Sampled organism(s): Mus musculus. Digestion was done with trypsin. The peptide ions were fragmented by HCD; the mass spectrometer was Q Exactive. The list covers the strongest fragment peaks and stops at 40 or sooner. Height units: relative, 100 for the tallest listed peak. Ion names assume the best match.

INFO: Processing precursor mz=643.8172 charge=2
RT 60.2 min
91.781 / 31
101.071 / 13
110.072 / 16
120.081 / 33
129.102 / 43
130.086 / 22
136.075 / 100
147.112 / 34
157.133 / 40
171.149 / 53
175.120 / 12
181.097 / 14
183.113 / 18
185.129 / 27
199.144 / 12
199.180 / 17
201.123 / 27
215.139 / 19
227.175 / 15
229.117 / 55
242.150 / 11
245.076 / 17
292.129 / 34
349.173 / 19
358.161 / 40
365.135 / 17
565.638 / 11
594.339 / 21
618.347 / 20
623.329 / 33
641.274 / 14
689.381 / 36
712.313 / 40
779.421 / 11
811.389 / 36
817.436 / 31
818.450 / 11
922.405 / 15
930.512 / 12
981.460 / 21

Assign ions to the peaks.
101.071 [Imm-Q]; 129.102 [y1-H2O]; 130.086 [y1-NH3]; 136.075 [Imm-Y]; 147.112 [y1]; 157.133 [a2]; 185.129 [b2]; 349.173 [y3]; 641.274 [y5]; 712.313 [y6]; 811.389 [y7]; 922.405 [y8-NH3]

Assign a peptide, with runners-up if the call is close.
1. ALYQVAYESDK	confident, 99%
Another precursor seems to contribute: LDELQASDVAVK, charge 2, m/z 644.34; its peaks: 229.117 [b2]; 358.161 [b3]; 618.347 [y6]; 689.381 [y7]; 817.436 [y8]